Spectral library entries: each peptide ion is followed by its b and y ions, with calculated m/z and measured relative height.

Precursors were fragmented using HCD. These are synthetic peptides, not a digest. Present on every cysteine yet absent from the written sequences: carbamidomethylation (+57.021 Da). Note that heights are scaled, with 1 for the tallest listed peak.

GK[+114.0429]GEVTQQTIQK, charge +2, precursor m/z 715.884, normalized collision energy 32
(147.11 0.110)[y(1)] (275.17 0.180)[y(2)] (300.17 0.260)[b(2)] (357.19 0.060)[b(3)]
(388.26 0.120)[y(3)] (486.23 0.110)[b(4)] (489.30 0.210)[y(4)] (522.26 0.030)[b(9)^2+]
(585.30 0.120)[b(5)] (617.36 0.140)[y(5)] (686.35 0.060)[b(6)] (687.37 0.110)[y(11)^2+]
(745.42 0.130)[y(6)] (814.41 0.030)[b(7)] (846.47 0.480)[y(7)] (942.46 0.030)[b(8)]
(945.54 0.310)[y(8)] (1043.51 0.050)[b(9)] (1074.58 0.150)[y(9)] (1131.60 1.000)[y(10)]
(1156.60 0.040)[b(10)]

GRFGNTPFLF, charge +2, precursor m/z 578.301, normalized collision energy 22
(166.09 0.310)[y(1)] (214.13 0.020)[b(2)] (279.17 0.440)[y(2)] (365.69 0.060)[b(7)^2+]
(439.22 0.200)[b(8)^2+] (495.76 0.870)[b(9)^2+] (523.29 0.230)[y(4)] (532.26 0.040)[b(5)]
(624.34 0.030)[y(5)] (633.31 0.320)[b(6)] (877.43 1.000)[b(8)] (942.47 0.030)[y(8)]
(990.52 0.440)[b(9)]

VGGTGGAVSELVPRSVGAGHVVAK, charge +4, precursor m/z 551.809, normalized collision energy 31
(147.11 0.040)[y(1)] (157.10 0.120)[b(2)] (214.12 0.060)[b(3)] (218.15 0.040)[y(2)]
(305.69 0.010)[y(6)^2+] (315.17 0.040)[b(4)] (317.22 0.070)[y(3)] (369.72 0.010)[y(8)^2+]
(372.19 0.010)[b(5)] (393.23 0.030)[y(12)^3+] (416.29 0.030)[y(4)] (463.95 0.010)[y(14)^3+]
(500.25 0.070)[b(7)] (535.97 0.060)[y(16)^3+] (569.00 0.020)[y(17)^3+] (589.34 0.490)[y(12)^2+]
(599.31 0.020)[b(8)] (610.37 0.030)[y(6)] (638.88 0.230)[y(13)^2+] (695.42 0.370)[y(14)^2+]
(738.43 0.040)[y(8)] (759.94 0.230)[y(15)^2+] (762.41 0.020)[b(17)^2+] (803.46 1.000)[y(16)^2+]
(815.39 0.020)[b(10)] (837.49 0.020)[y(9)] (852.99 0.280)[y(17)^2+] (888.51 0.080)[y(18)^2+]
(917.02 0.100)[y(19)^2+] (945.53 0.130)[y(20)^2+] (1177.68 0.020)[y(12)]

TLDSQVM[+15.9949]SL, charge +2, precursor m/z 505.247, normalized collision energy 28
(132.10 0.640)[y(1)] (215.14 0.610)[b(2)] (219.13 1.000)[y(2)] (330.17 0.140)[b(3)]
(366.17 0.410)[y(3)] (545.26 0.170)[b(5)] (644.33 0.310)[b(6)] (791.36 0.120)[b(7)]

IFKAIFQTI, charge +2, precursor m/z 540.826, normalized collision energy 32
(132.10 0.770)[y(1)] (233.15 0.900)[y(2)] (261.16 0.400)[b(2)] (389.25 0.170)[b(3)]
(410.75 0.190)[y(7)^2+] (460.29 1.000)[b(4)] (475.28 0.220)[b(8)^2+] (573.38 0.450)[b(5)]
(720.44 0.360)[b(6)] (820.49 0.540)[y(7)] (848.50 0.410)[b(7)] (949.55 0.210)[b(8)]
(967.56 0.440)[y(8)]